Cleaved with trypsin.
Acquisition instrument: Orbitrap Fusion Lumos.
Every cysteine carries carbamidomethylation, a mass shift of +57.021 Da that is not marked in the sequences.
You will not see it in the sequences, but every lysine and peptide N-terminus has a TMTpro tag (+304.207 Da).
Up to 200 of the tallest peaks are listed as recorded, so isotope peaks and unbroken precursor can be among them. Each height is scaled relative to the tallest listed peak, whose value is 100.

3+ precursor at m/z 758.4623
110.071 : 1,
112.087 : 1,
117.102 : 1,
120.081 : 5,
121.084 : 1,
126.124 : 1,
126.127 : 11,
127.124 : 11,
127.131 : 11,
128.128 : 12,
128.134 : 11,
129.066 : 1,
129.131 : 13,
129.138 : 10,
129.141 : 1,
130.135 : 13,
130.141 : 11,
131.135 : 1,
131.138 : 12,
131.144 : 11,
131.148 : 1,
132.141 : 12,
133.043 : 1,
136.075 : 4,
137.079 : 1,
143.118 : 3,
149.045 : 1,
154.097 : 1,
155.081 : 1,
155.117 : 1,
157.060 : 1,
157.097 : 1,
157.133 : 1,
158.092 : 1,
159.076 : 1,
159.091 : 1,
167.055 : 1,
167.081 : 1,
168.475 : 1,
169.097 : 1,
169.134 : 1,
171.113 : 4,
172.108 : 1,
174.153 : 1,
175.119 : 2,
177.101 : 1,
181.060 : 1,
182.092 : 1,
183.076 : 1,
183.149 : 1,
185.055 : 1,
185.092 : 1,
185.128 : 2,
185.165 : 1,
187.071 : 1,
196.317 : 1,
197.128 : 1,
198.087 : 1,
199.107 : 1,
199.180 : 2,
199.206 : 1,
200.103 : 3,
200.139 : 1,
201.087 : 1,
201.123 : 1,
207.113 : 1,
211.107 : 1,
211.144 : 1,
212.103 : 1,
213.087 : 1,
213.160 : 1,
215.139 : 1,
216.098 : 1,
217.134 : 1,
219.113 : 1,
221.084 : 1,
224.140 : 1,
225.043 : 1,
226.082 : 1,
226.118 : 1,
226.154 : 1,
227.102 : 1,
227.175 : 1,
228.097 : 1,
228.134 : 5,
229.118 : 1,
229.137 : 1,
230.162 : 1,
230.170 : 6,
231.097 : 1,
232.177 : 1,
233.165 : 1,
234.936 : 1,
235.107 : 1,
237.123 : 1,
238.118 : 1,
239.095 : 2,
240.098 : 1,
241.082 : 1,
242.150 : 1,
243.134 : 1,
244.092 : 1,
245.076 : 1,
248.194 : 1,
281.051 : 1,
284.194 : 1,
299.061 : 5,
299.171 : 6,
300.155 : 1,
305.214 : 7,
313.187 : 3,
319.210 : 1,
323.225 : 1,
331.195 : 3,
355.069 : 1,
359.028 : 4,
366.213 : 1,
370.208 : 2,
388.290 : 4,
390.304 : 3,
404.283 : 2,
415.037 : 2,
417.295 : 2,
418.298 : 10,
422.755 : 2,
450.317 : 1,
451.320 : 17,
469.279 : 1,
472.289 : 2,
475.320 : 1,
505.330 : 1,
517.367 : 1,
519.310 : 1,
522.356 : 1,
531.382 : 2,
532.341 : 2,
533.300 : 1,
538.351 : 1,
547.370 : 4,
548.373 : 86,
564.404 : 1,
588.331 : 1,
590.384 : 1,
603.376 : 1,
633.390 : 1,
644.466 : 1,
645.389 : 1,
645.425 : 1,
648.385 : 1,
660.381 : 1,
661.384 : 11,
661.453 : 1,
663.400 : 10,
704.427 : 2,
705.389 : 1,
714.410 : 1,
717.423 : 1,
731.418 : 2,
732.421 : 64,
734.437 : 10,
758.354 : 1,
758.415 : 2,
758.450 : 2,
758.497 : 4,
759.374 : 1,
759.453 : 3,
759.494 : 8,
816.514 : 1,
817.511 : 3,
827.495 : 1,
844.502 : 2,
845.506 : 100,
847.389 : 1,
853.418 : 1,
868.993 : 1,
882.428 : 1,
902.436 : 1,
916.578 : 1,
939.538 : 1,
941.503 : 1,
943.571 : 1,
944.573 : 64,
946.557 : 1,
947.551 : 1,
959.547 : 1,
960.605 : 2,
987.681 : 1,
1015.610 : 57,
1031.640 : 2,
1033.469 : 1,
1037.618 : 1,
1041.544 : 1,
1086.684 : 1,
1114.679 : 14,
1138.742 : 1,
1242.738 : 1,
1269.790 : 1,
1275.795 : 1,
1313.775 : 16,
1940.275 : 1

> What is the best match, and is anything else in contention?
INEAIVAVQAIIADPK
Confidence in the match: confident, 99%
Close rivals: n/a

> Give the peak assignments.
tag reporter = 126.12 | tag reporter = 126.13 | tag reporter = 127.12 | tag reporter = 127.13 | tag reporter = 128.13 | tag reporter = 128.13 | tag reporter = 129.13 | tag reporter = 129.14 | tag reporter = 129.14 | tag reporter = 130.14 | tag reporter = 130.14 | tag reporter = 131.14 | tag reporter = 131.14 | tag reporter = 131.14 | tag reporter = 131.15 | tag reporter = 132.14 | int(VA-28) = 143.12 | int(AI-28) = 157.13 | int(AD-28) = 159.08 | int(VA) = 171.11 | int(QA-28) = 172.11 | int(EA-18) = 183.08 | int(DP-28) = 185.09 | int(AI) = 185.13 | int(IV-28) = 185.17 | int(AD) = 187.07 | int(II-28) = 199.18 | int(QA) = 200.10 | int(VQ-28) = 200.14 | int(EA) = 201.09 | int(DP) = 213.09 | int(IV) = 213.16 | int(NE-28) = 216.10 | int(NE-18) = 226.08 | int(II) = 227.18 | int(VQ) = 228.13 | int(VQ) iso1 = 229.14 | int(NE) = 244.09 | int(AVQ) = 299.17 | int(IAD) = 300.16 | whole tag = 305.21 | int(QAI) = 313.19 | int(AVQA) = 370.21 | a1 = 390.30 | b1 = 418.30 | y1 = 451.32 | y6-17^2 = 472.29 | b2 = 532.34 | y2 = 548.37 | a3 = 633.39 | y3-18 = 645.39 | b3 = 661.38 | y3 = 663.40 | a4 = 704.43 | b4-18 = 714.41 | b4 = 732.42 | y4 = 734.44 | a5 = 817.51 | b5-18 = 827.50 | b5 = 845.51 | a6 = 916.58 | y6-17 = 943.57 | b6 = 944.57 | y6 = 960.61 | b7 = 1015.61 | y7 = 1031.64 | a8 = 1086.68 | b8 = 1114.68 | b9 = 1242.74 | b10 = 1313.78

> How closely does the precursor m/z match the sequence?
Referenced to the computed m/z of 758.4623, the error is 0.0 ppm.